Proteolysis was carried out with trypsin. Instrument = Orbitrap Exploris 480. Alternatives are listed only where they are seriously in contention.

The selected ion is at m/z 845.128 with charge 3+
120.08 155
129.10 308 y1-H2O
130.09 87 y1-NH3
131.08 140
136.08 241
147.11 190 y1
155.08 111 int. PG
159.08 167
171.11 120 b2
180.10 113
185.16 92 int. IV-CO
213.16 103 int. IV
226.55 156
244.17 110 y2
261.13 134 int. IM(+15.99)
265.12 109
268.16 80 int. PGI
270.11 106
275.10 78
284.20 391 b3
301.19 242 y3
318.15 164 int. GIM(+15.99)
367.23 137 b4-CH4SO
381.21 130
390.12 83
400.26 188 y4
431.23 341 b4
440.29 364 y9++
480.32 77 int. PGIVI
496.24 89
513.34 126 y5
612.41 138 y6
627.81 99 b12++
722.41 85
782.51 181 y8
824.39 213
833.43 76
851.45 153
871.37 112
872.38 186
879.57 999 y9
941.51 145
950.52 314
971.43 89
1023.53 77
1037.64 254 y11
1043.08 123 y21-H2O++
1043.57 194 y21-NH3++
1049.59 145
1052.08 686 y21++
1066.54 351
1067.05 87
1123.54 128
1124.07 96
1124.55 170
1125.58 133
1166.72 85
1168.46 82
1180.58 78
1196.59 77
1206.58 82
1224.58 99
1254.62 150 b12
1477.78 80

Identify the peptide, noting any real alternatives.
1) LGIM(+15.99)PPVRDSGDLEGTPGIVIVGPK (99%)
Probably mixed in: ASEDSYGPHIGENKVVELLDAYK [z=3] - 159.08 = b2, 381.21 = y3, 496.24 = y4, 722.41 = y6, 851.45 = y7, 950.52 = y8, 1049.59 = y9, 1477.78 = y13